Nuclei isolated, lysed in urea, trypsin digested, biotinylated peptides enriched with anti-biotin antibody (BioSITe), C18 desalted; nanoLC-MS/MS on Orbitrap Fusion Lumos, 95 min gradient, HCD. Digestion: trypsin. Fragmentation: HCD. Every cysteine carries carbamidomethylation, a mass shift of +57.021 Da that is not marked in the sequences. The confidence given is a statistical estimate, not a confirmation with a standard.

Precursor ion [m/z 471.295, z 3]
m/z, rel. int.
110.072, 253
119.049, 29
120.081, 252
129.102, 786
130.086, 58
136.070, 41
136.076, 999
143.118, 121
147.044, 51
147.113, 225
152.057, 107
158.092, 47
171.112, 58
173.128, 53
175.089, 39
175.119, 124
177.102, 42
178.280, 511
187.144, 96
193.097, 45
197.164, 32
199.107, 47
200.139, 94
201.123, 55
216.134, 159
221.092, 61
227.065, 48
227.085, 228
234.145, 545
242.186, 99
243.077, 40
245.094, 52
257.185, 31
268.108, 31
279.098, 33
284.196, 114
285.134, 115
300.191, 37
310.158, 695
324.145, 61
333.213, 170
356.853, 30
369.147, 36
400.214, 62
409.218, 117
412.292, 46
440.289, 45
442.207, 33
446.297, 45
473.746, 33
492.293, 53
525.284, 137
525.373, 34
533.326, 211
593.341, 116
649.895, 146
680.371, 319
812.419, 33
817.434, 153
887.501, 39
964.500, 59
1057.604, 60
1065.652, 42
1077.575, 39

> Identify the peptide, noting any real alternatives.
IKLGLK[Biotin]SLVSK
How sure: 90%
Other candidates: none found

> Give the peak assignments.
147.113  y1
234.145  y2
333.213  y3
446.297  y4
533.326  y5
887.501  y6
1057.604  y8
649.895  y10²⁺
242.186  b2
412.292  b4
525.373  b5
129.102  y1-H2O
130.086  y1-NH3
216.134  y2-H2O
284.196  LGL internal
300.191  SLV internal
525.284  GLK[Biotin] internal

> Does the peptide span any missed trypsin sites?
Missed after K2; count 1.

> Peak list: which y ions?
y1, y2, y3, y4, y5, y6, y8 and y10.

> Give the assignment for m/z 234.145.
m/z 234.145 is identified as y2, representing the last 2 residues (SK), charge 1+.

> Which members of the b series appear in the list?
b2, b4 and b5.